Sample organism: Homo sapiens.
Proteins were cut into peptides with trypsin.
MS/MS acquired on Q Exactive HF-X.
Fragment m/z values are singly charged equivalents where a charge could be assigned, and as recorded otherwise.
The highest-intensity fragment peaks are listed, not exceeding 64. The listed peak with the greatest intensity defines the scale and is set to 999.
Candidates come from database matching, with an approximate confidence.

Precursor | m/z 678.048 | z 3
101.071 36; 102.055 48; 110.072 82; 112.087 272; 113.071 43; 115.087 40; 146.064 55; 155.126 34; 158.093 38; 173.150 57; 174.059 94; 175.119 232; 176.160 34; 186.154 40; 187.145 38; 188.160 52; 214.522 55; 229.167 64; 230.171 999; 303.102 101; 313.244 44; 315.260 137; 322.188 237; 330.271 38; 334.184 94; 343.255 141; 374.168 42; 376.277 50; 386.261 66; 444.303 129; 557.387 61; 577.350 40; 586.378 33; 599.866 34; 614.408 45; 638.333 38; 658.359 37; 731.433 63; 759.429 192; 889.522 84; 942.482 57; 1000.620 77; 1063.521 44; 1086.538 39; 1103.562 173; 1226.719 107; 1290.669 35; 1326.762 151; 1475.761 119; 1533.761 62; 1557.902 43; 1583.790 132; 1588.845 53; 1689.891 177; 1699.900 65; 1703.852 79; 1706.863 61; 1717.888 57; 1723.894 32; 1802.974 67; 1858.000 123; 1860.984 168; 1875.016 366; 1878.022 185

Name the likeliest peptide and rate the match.
1. (tmt)-ITIGQGNTEK(tmt)GHYR: 0.99

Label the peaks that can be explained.
ion	m/z
y1	175.119
y5	889.522
y9	1290.669
y11	1475.761
y12	1588.845
y13	1689.891
b1	343.255
b2	444.303
b3	557.387
b4	614.408
b11	1557.902
y1-NH3	158.093
a1	315.260
Q immonium	101.071
E immonium	102.055
H immonium	110.072
R-NH3 immonium	112.087
tag ion	230.171

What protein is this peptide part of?
Monofunctional C1-tetrahydrofolate synthase, mitochondrial (MTHFD1L, Q6UB35), residues 587 to 600.

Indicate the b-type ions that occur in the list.
b1, b2, b3, b4 and b11.

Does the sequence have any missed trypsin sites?
1, C-terminal to K10.